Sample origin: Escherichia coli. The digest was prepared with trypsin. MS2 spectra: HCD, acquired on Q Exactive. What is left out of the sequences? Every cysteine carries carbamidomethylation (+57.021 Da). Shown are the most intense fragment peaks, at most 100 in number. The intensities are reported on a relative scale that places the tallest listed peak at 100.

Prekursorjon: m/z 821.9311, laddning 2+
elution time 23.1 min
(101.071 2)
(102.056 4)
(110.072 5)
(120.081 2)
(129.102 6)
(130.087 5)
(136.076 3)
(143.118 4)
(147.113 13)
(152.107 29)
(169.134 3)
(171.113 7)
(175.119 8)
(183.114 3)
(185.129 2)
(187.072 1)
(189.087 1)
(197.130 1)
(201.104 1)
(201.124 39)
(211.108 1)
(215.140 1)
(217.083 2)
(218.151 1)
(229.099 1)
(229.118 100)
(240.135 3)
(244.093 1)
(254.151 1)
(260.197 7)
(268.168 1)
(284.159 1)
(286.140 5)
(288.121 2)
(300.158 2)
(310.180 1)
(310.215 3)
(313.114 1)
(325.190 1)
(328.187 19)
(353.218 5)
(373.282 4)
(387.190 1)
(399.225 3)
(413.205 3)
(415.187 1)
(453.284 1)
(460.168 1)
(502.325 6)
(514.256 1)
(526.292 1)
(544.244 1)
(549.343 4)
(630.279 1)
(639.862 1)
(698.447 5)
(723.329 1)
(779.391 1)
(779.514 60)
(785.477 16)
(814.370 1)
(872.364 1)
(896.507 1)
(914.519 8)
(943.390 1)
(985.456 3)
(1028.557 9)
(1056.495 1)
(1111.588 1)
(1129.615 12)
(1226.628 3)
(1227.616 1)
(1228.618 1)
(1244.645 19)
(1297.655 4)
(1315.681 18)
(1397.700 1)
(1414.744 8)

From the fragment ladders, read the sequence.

The precursor sits at m/z 821.9311 with charge 2+, so the neutral mass is 1641.848 Da.

y fragments, read from the C-terminus, starting with one water and one proton (19.018):
y1 147.113: +128.095 = K
y2 260.197: +113.084 = L/I
y3 373.282: +113.085 = L/I
y4 502.325: +129.043 = E
y ion 698.447: +196.122 = a gap that may be P + V (this step gives no order)
y ion 785.477: +87.030 = S
y ion 914.519: +129.042 = E
y ion 1028.557: +114.038 = N
y ion 1129.615: +101.058 = T
y ion 1244.645: +115.030 = D
y ion 1315.681: +71.036 = A
y ion 1414.744: +99.063 = V
Gap between the last y ion and the whole peptide (MH+): 228.11 = a gap that may be D + L/I, or E + V, or M + P (this step gives no order)

b-ion series, N-terminus onward, starting at 1.007 (a proton):
b2 229.118: +228.111 = a gap that may be D + L/I, or E + V, or M + P (this step gives no order)
b3 328.187: +99.069 = V
b4 399.225: +71.038 = A
b5 514.256: +115.031 = D

From these steps alone: [gap 228.111]VADTNES[gap 196.122]ELLK. L is written for L/I.

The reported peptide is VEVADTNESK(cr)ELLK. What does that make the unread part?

- VE: calculated 228.111, observed 228.111
- K(cr): calculated 196.121, observed 196.122
Whole peptide: calculated 1641.846 Da, measured 1641.848.

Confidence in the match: 99%
Identified fragments: [(102.056, "imm. E"), (129.102, "y(1)-H2O"), (130.087, "y(1)-NH3"), (143.118, "int VA-CO"), (147.113, "y(1)"), (171.113, "int VA"), (187.072, "int AD"), (189.087, "int DT-CO"), (201.124, "a(2)"), (211.108, "b(2)-H2O"), (217.083, "int DT"), (229.118, "b(2)"), (244.093, "int NE"), (260.197, "y(2)"), (284.159, "int SK(cr)"), (286.140, "int VAD"), (288.121, "int ADT"), (300.158, "int EVA"), (310.180, "b(3)-H2O"), (328.187, "b(3)"), (373.282, "y(3)"), (387.190, "int VADT"), (399.225, "b(4)"), (413.205, "int ESK(cr)"), (415.187, "int EVAD"), (460.168, "int DTNE"), (502.325, "y(4)"), (514.256, "b(5)"), (526.292, "int SK(cr)EL"), (698.447, "y(5)"), (785.477, "y(6)"), (896.507, "y(7)-H2O"), (914.519, "y(7)"), (1028.557, "y(8)"), (1129.615, "y(9)"), (1226.628, "y(10)-H2O"), (1227.616, "y(10)-NH3"), (1228.618, "y(10)-NH3 13C"), (1244.645, "y(10)"), (1297.655, "y(11)-H2O"), (1315.681, "y(11)"), (1414.744, "y(12)")]